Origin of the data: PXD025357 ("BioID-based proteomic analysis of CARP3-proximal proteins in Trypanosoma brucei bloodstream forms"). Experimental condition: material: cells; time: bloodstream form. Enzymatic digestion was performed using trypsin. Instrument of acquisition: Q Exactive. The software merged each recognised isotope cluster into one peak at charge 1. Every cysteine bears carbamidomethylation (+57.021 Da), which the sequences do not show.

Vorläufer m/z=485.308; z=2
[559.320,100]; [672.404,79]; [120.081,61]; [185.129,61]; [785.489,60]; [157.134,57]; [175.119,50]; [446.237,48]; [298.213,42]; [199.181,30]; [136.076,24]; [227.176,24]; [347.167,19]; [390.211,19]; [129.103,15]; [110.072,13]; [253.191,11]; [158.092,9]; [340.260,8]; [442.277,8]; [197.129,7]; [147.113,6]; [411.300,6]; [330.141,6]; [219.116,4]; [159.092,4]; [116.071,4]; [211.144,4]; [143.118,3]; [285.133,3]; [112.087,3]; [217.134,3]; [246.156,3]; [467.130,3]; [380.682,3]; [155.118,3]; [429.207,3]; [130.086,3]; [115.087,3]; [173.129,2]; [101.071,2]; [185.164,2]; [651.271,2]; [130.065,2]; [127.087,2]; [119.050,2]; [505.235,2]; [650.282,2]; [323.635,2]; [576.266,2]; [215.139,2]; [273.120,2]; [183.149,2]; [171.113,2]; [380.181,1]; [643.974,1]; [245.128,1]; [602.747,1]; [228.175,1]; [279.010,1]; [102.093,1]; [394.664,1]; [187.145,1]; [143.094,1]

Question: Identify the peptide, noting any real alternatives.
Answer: ALLLLVGDR [99%]

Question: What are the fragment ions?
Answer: y1 +R 175.12, y3 +GD 347.17, y4 +V 446.24, y5 +L 559.32, y6 +L 672.40, y7 +L 785.49, b2 +AL 185.13, b3 +L 298.21, b4 +L 411.30, y1-17 158.09, y2-17 273.12, y3-17 330.14, y4-17 429.21, a2 157.13, internal-LL-28 199.18, internal-LL 227.18, internal-LLL 340.26, Imm-R-17 112.09

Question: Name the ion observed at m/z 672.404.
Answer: The annotation at m/z 672.404 is y6, which stands for the last 6 residues (LLVGDR), charge 1+.

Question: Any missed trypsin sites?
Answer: Zero.